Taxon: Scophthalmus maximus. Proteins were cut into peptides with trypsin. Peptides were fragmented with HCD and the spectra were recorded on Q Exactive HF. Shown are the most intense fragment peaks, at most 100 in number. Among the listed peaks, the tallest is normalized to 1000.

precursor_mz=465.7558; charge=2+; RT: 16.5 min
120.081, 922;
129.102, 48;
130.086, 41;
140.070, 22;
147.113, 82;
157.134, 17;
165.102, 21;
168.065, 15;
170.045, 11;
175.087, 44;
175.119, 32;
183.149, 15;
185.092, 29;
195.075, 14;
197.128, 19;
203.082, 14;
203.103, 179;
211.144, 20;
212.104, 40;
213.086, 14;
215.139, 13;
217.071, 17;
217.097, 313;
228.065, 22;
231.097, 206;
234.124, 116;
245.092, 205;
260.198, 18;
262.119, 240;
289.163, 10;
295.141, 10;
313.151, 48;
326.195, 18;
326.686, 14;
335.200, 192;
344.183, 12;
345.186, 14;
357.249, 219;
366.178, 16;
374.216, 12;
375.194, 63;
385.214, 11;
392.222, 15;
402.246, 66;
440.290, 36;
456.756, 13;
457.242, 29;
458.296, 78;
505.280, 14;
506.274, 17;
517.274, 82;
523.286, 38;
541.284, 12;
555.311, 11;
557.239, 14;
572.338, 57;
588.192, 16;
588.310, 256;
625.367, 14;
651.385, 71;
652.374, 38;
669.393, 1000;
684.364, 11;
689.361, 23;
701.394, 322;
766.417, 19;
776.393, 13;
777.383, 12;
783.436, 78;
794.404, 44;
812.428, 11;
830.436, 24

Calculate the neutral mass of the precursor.
Result 929.497 Da; calc: (m/z − 1.00728) × 2.

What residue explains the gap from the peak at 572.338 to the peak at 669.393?
Peak-to-peak difference 97.055; matches proline (P), residue mass 97.053.

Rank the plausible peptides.
FNPNTPLK 0.99

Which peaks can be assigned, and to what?
mz,ion
147.113,y1+ +K
260.198,y2+ +L
357.249,y3+ +P
458.296,y4+ +T
572.338,y5+ +N
669.393,y6+ +P
335.200,y6++
783.436,y7+ +N
392.222,y7++
262.119,b2+ +FN
129.102,y1-H2O+
130.086,y1-NH3+
440.290,y4-H2O+
555.311,y5-NH3+
651.385,y6-H2O+
326.195,y6-H2O++
326.686,y6-NH3++
245.092,b2-NH3+
557.239,b5-NH3+
234.124,a2+
457.242,parent-NH3++
183.149,internal-PL-CO
211.144,internal-PL
212.104,internal-NP
295.141,internal-PNT-H2O
313.151,internal-PNT
523.286,internal-PNTPL
120.081,immonium F
Likely interfering peptide: TEIADLNR/2 at m/z 466.25, with y1+ 175.119, b2+ 231.097, y2+ 289.163, b3+ 344.183, y3+ 402.246, y4+ 517.274, y5+ 588.310, y6+ 701.394, y7+ 830.436